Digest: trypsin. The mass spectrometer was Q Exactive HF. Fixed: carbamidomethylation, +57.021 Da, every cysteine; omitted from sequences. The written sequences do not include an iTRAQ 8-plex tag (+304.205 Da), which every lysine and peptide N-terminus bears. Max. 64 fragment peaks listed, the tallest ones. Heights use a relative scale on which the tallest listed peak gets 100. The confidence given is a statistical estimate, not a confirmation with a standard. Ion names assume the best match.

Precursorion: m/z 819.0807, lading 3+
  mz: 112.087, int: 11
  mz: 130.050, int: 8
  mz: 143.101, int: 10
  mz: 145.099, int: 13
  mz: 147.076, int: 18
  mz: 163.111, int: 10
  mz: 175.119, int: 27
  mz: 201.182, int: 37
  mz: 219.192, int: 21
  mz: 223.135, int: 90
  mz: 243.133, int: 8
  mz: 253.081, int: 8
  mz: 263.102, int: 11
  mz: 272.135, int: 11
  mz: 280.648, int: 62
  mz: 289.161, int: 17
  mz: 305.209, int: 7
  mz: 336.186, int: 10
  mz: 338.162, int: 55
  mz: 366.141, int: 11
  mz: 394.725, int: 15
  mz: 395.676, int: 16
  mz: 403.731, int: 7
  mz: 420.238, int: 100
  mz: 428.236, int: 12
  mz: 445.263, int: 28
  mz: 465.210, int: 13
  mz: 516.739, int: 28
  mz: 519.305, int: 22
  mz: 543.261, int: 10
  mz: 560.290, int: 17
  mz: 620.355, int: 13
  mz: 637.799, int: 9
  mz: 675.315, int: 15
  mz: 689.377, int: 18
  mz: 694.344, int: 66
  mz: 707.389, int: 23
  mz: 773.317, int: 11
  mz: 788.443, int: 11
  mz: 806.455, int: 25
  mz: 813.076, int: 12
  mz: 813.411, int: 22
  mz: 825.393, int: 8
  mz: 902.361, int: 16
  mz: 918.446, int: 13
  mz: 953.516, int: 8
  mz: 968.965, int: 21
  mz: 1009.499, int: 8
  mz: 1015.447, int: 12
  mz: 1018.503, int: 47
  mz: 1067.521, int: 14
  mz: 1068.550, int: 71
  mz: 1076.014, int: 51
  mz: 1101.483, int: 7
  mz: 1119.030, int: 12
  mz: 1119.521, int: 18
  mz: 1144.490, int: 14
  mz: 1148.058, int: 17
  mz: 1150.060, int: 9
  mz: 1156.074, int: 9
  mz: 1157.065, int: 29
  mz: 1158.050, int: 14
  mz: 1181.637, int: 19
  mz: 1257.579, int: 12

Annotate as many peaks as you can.
175.119 → y_1
289.161 → y_2
445.263 → y_3
223.135 → y_3(2+)
560.290 → y_4
280.648 → y_4(2+)
675.315 → y_5
338.162 → y_5(2+)
395.676 → y_6(2+)
516.739 → y_8(2+)
637.799 → y_10(2+)
694.344 → y_11(2+)
825.393 → y_13(2+)
918.446 → y_15(2+)
968.965 → y_16(2+)
1018.503 → y_17(2+)
420.238 → b_1
519.305 → b_2
620.355 → b_3
707.389 → b_4
806.455 → b_5
953.516 → b_6
1068.550 → b_7
1181.637 → b_8
272.135 → y_2-NH3
428.236 → y_3-NH3
543.261 → y_4-NH3
773.317 → y_6-NH3
902.361 → y_7-NH3
1015.447 → y_8-NH3
1144.490 → y_9-NH3
1257.579 → y_10-NH3
1009.499 → y_17-H2O(2+)
689.377 → b_4-H2O
788.443 → b_5-H2O
813.076 → p-H2O(3+)
813.411 → p-NH3(3+)
243.133 → LE internal
263.102 → FD internal
112.087 → R-NH3 immonium

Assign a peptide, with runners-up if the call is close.
1) DVTSVFDILELEDDDRNR - 99%

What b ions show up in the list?
b1, b2, b3, b4, b5, b6, b7 and b8.

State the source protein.
Uncharacterized protein (C7M84_004151, A0A423TL94), residues 931 to 948.